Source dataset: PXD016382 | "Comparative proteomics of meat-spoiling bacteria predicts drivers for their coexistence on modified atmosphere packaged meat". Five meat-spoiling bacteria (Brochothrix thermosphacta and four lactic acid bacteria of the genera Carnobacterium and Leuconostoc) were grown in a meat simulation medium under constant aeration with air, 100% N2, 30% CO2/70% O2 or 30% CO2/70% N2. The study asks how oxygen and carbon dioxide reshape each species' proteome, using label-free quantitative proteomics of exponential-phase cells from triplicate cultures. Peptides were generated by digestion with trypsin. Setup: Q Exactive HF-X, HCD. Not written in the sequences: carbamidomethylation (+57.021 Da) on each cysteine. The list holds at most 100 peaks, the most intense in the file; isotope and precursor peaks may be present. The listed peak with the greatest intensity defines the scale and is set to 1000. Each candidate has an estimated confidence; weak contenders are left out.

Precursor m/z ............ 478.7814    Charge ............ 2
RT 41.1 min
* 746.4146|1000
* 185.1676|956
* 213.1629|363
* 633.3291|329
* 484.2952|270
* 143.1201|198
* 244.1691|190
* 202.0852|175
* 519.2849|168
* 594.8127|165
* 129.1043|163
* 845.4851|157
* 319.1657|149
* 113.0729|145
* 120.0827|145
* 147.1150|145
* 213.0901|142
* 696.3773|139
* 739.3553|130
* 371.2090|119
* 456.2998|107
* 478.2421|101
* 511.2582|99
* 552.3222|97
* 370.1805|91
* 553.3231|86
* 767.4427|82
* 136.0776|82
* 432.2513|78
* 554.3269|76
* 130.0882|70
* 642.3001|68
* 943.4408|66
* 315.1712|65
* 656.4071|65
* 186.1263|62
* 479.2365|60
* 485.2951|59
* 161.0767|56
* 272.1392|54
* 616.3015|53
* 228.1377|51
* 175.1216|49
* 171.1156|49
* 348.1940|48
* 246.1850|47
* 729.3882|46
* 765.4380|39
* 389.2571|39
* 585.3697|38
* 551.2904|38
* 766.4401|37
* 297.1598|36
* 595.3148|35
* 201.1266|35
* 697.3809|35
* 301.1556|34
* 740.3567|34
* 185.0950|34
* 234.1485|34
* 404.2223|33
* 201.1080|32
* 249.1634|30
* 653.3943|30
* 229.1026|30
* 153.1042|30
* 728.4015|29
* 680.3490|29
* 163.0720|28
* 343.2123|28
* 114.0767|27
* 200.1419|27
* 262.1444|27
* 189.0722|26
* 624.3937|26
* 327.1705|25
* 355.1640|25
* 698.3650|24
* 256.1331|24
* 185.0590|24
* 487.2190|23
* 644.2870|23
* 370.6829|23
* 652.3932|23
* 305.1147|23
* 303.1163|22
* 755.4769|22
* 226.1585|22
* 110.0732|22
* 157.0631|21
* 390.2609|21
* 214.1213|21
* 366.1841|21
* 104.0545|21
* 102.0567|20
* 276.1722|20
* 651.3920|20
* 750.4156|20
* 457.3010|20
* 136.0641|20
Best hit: SNVALLDPK
How sure: 0.65
Measured neutral mass: 955.548 Da
Annotated peaks: 244.1691 y2; 202.0852 b2; 129.1043 y1-H2O; 147.1150 y1; 130.0882 y1-NH3; 656.4071 y6; 585.3697 y5; 301.1556 b3; 355.1640 b4-NH3; 185.0590 b2-NH3; 755.4769 y7; 226.1585 y2-H2O